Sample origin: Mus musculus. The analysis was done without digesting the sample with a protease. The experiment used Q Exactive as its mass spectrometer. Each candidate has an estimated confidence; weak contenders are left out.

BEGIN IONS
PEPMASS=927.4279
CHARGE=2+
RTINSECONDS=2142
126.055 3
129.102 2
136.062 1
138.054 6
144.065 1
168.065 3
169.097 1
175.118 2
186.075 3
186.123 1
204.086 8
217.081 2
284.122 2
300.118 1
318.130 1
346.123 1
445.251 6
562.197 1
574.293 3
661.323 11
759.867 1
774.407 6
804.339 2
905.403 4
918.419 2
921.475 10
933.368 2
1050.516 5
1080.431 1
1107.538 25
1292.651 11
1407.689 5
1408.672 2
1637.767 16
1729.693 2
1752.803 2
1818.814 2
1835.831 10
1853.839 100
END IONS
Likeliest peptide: TDTEDKGEFLSEGGGVRG
Probability correct: 0.90
Competing matches: -
Monoisotopic mass: 1852.8439 Da
Intensity explained: 65%
Cleavages seen: 7 of 17
Taxon: Mus musculus
Peak annotations: {"y5": 445.251, "y11": 1107.538, "y13": 1292.651, "y14": 1407.689, "y16": 1637.767, "y17": 1752.803, "b2": 217.081, "b3": 318.130, "b5": 562.197, "y15-H2O++": 759.867, "b3-H2O": 300.118, "precursor-H2O++": 918.419, "precursor": 1853.839, "int DTE": 346.123}